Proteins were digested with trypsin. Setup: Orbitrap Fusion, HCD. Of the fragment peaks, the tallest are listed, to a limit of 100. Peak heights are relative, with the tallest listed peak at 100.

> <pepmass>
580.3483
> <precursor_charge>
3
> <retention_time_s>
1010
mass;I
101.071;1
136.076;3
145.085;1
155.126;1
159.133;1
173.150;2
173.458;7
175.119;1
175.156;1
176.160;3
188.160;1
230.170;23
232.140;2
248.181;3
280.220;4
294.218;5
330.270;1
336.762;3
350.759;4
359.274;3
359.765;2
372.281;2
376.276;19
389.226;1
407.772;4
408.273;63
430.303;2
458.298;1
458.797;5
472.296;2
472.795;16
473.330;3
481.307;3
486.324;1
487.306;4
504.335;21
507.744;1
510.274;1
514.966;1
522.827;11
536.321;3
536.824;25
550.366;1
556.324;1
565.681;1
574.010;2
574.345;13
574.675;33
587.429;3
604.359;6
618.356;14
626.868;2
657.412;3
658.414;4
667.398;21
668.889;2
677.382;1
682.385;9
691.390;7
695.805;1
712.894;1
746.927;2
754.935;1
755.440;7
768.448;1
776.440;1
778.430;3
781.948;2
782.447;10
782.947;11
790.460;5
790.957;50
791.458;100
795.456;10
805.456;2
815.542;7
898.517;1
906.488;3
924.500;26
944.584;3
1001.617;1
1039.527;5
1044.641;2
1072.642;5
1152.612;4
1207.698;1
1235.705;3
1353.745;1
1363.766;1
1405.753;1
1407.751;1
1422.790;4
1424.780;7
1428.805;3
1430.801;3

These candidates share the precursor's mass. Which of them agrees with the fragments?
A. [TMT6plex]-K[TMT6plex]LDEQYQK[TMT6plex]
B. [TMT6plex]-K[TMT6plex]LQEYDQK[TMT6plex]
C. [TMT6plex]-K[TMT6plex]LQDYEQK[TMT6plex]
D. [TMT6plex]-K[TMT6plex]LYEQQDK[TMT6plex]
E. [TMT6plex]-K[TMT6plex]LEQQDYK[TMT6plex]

Answer: A

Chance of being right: 99%
Peak assignments:
  101.071 Q immonium
  136.076 Y immonium
  230.170 cleaved tag
  294.218 b1^2
  350.759 b2^2
  376.276 y1
  408.273 b3^2
  472.795 b4^2
  486.324 y2-H2O
  487.306 y2-NH3
  504.335 y2
  536.824 b5^2
  574.345 p-H2O^3
  574.675 p-NH3^3
  587.429 b1
  618.356 b6^2
  667.398 y3
  682.385 b7^2
  778.430 y4-NH3
  795.456 y4
  815.542 b3
  906.488 y5-H2O
  924.500 y5
  944.584 b4
  1039.527 y6
  1044.641 a5
  1072.642 b5
  1152.612 y7
  1235.705 b6
  1363.766 b7